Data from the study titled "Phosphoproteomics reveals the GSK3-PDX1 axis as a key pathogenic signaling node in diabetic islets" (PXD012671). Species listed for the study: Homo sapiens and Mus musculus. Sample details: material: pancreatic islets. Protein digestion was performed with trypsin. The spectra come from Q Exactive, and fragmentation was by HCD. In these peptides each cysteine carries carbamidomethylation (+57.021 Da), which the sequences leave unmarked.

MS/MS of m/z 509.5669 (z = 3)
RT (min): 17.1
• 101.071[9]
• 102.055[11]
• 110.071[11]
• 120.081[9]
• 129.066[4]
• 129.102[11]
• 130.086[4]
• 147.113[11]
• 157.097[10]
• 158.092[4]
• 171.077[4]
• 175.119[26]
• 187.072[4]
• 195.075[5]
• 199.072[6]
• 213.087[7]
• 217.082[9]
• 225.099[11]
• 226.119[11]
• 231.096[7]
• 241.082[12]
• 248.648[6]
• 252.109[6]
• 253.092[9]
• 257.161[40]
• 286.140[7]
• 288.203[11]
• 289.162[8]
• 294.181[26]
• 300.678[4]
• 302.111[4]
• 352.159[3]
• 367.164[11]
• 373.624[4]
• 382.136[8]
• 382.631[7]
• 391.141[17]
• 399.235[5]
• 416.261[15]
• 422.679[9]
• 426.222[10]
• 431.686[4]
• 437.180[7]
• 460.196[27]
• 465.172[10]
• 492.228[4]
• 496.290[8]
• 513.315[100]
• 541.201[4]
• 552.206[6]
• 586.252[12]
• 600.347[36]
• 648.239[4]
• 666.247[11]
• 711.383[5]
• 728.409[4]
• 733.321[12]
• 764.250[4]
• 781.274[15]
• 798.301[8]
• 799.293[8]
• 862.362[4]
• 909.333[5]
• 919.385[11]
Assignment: EESHSNDQSPQIR, very high
Chemical formula: C60H95N21O26; Bond coverage: 6 of 12; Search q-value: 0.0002; From protein: Echinoderm microtubule-associated protein-like 4 (EML4, Q9HC35); Organism: Homo sapiens; Order not shown by the fragments: E1-D7
Ions assigned:
101.071: immonium Q
102.055: a1
110.071: immonium H
158.092: y1-NH3
175.119: y1
199.072: ES-H2O internal
217.082: ES internal
225.099: SH internal
226.119: PQ internal
231.096: a2
241.082: b2-H2O
248.648: y4-NH3²⁺
257.161: y4²⁺
288.203: y2
300.678: y5²⁺
391.141: b7-H2O²⁺
399.235: y3-NH3
416.261: y3
465.172: b4-H2O
496.290: y4-NH3
513.315: y4
552.206: b5-H2O
600.347: y5
666.247: b6-H2O
711.383: y6-NH3
728.409: y6
781.274: b7-H2O
799.293: b7
909.333: b8-H2O
Probably mixed in: VGEFCHNR, charge 2, m/z 509.73; its peaks: b2 157.097, b3 286.140, y2 289.162, y3 426.222, y4 586.252, y5 733.321, y6 862.362, y7 919.385